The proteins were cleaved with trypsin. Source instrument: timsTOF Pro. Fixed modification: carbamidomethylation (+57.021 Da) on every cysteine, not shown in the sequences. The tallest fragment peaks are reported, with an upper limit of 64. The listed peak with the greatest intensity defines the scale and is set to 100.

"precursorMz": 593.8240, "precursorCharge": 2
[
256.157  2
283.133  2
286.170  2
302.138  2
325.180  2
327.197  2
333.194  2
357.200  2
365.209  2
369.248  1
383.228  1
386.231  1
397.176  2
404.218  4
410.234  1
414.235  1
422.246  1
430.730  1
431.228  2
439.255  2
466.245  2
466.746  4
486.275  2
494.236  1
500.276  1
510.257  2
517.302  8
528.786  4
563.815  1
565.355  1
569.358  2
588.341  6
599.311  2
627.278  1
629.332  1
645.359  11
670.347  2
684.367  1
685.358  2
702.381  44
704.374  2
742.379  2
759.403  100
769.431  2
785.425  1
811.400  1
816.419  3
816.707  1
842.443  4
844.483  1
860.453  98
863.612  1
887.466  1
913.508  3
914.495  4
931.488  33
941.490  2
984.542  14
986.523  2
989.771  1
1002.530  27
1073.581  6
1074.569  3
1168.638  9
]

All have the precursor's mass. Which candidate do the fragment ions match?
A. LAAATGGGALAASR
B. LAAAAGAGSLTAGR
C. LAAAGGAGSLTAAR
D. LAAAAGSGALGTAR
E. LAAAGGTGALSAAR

A (LAAATGGGALAASR).

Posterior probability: 99%
Marked peaks: y_9 at 759.403 | y_10 at 860.453 | y_8 at 702.381 | y_11 at 931.488 | y_12 at 1002.530 | y_7 at 645.359 | y_5 at 517.302 | y_6 at 588.341 | y_13 at 1073.581 | y_10-H2O at 842.443 | y_4 at 404.218 | y_3 at 333.194 | b_4 at 327.197 | y_8-NH3 at 685.358 | y_9-NH3 at 742.379 | y_11++ at 466.245 | b_8 at 599.311 | b_9 at 670.347 | y_10++ at 430.730 | b_5-H2O at 410.234 | y_5-NH3 at 500.276 | y_8-H2O at 684.367